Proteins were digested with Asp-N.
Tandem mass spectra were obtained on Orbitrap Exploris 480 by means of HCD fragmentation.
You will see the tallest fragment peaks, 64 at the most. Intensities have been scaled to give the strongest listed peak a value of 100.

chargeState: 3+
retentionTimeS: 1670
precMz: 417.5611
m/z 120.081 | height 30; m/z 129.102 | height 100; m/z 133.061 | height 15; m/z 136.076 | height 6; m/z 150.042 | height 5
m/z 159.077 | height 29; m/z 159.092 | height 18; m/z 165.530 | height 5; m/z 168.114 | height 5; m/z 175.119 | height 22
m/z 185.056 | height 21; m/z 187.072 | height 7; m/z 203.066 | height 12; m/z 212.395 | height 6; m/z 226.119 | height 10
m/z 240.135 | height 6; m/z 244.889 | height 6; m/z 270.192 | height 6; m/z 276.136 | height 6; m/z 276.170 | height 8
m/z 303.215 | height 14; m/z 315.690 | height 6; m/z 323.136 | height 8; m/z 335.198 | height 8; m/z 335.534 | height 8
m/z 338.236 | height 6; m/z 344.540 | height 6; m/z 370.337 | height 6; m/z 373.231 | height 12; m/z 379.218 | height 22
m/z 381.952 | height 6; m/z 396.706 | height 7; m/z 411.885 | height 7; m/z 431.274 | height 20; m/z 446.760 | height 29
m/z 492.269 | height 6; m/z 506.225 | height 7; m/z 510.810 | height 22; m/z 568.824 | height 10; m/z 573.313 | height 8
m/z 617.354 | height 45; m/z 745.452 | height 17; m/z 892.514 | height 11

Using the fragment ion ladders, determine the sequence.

Given a precursor m/z of 417.5611 and a charge of 3+, the neutral mass equals 1249.661 Da.

y ions in order from the C-terminus, measured from water plus a proton (19.018):
y1 175.119: +156.101 = R
y2 303.215: +128.096 = K
y3 431.274: +128.059 = Q
y4 617.354: +186.080 = W
y5 745.452: +128.098 = K
y6 892.514: +147.062 = F
Step from the last y ion to MH+: 358.15 = an unassigned stretch

What the steps support is [gap 358.15]FKWQKR; they leave the rest open.

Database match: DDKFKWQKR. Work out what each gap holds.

358.15 Da is DDK, whose residues add up to 358.149.
Peptide mass: 1249.657 Da (calculated).

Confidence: 99%
What each peak is: 120.081 (immonium F), 159.092 (immonium W), 175.119 (y1), 203.066 (a2), 276.170 (int KF), 303.215 (y2), 373.231 (y5 2+), 379.218 (y8 3+), 411.885 (p-NH3 3+), 431.274 (y3), 446.760 (y6 2+), 506.225 (b4), 510.810 (y7 2+), 617.354 (y4), 745.452 (y5), 892.514 (y6)